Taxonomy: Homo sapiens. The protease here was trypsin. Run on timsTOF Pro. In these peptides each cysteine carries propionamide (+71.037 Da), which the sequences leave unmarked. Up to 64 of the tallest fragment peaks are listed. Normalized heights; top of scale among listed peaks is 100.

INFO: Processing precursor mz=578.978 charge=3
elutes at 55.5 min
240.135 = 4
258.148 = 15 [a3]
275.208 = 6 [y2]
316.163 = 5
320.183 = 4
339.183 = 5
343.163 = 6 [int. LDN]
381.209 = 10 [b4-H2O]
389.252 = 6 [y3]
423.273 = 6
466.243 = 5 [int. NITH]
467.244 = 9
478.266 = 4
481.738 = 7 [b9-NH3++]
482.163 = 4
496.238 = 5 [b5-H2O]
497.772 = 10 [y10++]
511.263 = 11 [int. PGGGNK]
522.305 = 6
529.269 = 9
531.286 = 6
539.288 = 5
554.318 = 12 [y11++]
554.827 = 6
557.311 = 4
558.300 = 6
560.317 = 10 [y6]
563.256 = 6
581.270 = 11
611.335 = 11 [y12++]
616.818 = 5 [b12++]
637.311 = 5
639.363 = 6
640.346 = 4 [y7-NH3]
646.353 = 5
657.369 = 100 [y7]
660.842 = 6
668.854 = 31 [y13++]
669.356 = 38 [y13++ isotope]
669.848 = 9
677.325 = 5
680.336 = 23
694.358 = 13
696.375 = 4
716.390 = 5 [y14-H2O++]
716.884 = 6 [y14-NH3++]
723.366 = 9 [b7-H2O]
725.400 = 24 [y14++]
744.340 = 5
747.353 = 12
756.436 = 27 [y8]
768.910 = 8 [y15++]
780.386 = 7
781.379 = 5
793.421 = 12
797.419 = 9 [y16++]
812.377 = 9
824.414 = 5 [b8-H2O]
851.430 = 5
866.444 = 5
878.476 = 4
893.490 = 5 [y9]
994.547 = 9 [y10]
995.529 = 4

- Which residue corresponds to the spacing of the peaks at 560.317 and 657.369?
  Gap: 97.052 | Match: proline (P) | Residue mass: 97.053

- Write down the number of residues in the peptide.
  Residue count: 17.

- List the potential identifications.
  [Formyl]-IGSLDNITHVPGGGNKK 85%; another sequence or form 15%

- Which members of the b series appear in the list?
  b12.

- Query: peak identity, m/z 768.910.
  The peak at m/z 768.910 is y15++: the last 15 residues (SLDNITHVPGGGNKK), charge 2+.

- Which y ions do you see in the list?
  y2, y3, y6, y7, y8, y9, y10, y11, y12, y13, y14, y15 and y16.